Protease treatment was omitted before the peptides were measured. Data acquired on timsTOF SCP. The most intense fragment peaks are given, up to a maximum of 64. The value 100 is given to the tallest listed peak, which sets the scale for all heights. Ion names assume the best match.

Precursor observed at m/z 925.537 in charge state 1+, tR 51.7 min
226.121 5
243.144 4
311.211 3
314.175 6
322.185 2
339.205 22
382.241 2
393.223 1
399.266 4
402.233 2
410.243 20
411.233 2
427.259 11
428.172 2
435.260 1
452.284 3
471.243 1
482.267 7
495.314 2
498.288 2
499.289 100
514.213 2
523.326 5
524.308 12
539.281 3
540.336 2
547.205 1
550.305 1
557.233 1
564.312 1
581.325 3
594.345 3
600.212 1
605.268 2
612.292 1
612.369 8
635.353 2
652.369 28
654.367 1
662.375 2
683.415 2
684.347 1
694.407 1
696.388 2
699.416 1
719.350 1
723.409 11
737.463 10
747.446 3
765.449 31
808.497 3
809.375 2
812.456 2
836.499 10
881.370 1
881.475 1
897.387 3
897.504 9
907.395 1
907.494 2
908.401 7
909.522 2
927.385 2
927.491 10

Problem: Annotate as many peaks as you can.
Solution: int PQ (226.121), b3 (314.175), int LPQ (339.205), a4 (399.266), y4 (402.233), int ALPQ (410.243), b4 (427.259), int LPQI (452.284), y5-NH3 (482.267), y5 (499.289), b5 (524.308), y6 (612.369), b6-NH3 (635.353), b6 (652.369), y7 (683.415), a7 (737.463), b7-H2O (747.446), b7 (765.449), a8 (808.497), y8 (812.456), b8 (836.499)

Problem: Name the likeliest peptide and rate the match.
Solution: LEALPQIAA
Assignment confidence: almost certain